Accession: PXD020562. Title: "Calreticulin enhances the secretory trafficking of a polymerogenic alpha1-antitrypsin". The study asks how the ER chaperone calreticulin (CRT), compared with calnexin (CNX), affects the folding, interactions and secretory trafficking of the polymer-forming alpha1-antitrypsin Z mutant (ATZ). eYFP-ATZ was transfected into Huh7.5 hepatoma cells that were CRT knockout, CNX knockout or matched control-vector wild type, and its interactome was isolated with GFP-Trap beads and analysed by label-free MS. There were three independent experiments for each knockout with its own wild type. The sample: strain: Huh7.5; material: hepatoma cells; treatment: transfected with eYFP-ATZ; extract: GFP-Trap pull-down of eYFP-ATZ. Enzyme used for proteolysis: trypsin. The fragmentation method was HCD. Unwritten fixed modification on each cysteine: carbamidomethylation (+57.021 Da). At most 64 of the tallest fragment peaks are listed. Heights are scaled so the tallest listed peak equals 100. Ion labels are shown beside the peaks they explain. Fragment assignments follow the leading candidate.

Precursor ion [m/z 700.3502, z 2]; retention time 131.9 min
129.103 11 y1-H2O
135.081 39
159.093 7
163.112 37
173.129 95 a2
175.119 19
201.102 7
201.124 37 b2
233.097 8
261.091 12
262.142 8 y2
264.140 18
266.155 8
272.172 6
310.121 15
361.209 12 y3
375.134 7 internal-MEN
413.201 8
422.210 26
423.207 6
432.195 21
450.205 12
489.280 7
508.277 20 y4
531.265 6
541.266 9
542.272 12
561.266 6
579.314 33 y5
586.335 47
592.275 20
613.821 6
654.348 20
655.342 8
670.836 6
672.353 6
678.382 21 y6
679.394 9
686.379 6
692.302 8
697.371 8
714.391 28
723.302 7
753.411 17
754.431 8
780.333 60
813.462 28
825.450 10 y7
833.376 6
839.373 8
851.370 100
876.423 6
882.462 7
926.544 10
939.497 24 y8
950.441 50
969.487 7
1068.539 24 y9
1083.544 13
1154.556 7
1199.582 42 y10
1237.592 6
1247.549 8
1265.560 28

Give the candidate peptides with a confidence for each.
TVMENFVAFVDK
Confidence: almost certain, 99%

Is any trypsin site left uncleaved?
Missed cleavages: none.

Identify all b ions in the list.
b2.

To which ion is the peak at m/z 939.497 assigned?
The signal at m/z 939.497 corresponds to y8, namely the last 8 residues (NFVAFVDK), charge 1+.